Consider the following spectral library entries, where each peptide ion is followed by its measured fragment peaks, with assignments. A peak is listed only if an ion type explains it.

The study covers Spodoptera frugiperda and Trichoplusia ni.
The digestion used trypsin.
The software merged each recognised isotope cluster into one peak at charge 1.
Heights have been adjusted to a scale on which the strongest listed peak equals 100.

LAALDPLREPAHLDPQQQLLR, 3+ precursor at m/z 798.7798
157.1336 9 a2
175.1187 3 y1
185.1292 15 b2
256.1671 13 b3
300.1552 2 int(ALD)
366.1805 2 int(HLD)
441.7618 3 y7++
484.2775 2 b5
737.4036 2 y19+++
756.9093 7 b14++
865.4898 3 y7-NH3
882.5165 100 y7
947.5289 2 y16-NH3++
979.5620 3 b9
997.5516 25 y8
1013.5473 8 y17++
1110.6282 9 y9
1147.6461 28 b11
1284.7073 13 b12
1911.0590 66 y16
2139.1763 9 y18
2210.2114 13 y19
2281.2461 12 y20
Reliability: 0.99